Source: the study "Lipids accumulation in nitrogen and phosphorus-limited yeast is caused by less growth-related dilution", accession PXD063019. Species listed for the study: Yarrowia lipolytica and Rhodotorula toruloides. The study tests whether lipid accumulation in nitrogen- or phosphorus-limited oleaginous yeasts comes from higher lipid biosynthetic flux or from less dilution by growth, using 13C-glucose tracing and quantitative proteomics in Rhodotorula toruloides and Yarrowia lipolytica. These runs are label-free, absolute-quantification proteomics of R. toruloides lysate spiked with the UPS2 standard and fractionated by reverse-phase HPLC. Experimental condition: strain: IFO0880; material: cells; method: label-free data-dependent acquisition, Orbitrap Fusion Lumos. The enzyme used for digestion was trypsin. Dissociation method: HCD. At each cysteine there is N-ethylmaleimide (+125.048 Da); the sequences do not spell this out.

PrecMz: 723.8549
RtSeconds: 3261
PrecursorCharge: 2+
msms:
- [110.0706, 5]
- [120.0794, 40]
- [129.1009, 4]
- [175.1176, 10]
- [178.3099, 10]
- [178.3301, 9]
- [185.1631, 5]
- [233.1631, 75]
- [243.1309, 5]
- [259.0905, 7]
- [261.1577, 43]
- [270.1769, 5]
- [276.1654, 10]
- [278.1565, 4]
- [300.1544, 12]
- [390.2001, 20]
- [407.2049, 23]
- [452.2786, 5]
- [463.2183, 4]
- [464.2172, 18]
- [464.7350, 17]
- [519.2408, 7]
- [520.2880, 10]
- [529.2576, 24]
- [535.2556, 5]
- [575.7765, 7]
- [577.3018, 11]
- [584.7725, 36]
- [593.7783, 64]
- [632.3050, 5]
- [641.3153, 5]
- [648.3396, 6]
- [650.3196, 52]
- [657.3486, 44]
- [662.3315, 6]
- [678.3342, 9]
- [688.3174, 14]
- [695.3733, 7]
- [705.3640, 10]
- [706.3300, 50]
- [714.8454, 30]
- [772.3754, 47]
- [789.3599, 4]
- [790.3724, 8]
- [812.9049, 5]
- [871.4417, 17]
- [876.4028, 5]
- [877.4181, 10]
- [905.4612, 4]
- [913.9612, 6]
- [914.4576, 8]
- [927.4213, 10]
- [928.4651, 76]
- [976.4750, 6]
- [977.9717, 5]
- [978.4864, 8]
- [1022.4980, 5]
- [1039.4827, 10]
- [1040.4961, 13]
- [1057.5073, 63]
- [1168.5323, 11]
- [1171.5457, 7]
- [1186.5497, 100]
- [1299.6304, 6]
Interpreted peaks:
175.1176 y_1
276.1654 y_2
407.2049 y_3
520.2880 y_4
657.3486 y_5
772.3754 y_6
871.4417 y_7
928.4651 y_8
464.7350 y_8^2+
1057.5073 y_9
529.2576 y_9^2+
1186.5497 y_10
593.7783 y_10^2+
1299.6304 y_11
650.3196 y_11^2+
261.1577 b_2
390.2001 b_3
519.2408 b_4
927.4213 b_8
464.2172 b_8^2+
1040.4961 b_9
1171.5457 b_10
1039.4827 y_9-H2O
1168.5323 y_10-H2O
584.7725 y_10-H2O^2+
641.3153 y_11-H2O^2+
1022.4980 b_9-H2O
233.1631 a_2
714.8454 parent-H2O^2+
243.1309 internal LE
259.0905 internal EE
110.0706 H immonium
120.0794 F immonium
Proposed sequence: FLEEGVDHIMTR
How sure: very high
Modified residues: none
Elemental formula: C63H99N17O20S
Calculated monoisotopic mass: 1445.6973 Da
Observed mass: 1445.695 Da
Residues the ladder does not order: none